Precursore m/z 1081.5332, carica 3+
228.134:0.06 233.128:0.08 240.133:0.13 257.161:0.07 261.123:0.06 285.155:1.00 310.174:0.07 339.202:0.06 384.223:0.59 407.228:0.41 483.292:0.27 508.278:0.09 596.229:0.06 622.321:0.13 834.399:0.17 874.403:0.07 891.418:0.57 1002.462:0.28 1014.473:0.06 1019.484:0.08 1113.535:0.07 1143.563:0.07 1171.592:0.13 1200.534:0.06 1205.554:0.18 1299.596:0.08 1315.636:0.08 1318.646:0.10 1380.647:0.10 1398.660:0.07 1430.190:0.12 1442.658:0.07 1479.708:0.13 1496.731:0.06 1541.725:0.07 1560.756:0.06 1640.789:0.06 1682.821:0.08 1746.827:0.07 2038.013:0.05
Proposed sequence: [Carbamidomethyl]-VQVVMNTEGRPLDADIELWQGPDNTPYK (prob. 0.70)
Peaks accounted for: internal-QV at 228.13 | internal-PY-28 at 233.13 | a(2) at 257.16 | internal-PY at 261.12 | b(2) at 285.16 | y(2) at 310.17 | b(3) at 384.22 | y(3) at 407.23 | b(4) at 483.29 | y(4) at 508.28 | y(5) at 622.32 | y(7) at 834.40 | y(8)-17 at 874.40 | y(8) at 891.42 | y(9)-17 at 1002.46 | y(9) at 1019.48 | b(10) at 1171.59 | y(10) at 1205.55 | y(11) at 1318.65 | y(24)^2 at 1380.65 | y(25)^2 at 1430.19 | y(26)^2 at 1479.71 | b(13) at 1496.73 | y(13) at 1560.76 | b(15) at 1682.82 | y(15) at 1746.83 | b(18) at 2038.01

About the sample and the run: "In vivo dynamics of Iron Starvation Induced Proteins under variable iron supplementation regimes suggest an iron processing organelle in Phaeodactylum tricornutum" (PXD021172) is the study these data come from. The sample was prepared from Phaeodactylum tricornutum. Sample details: material: cells. enzyme=trypsin. MS instrument: Q Exactive Plus.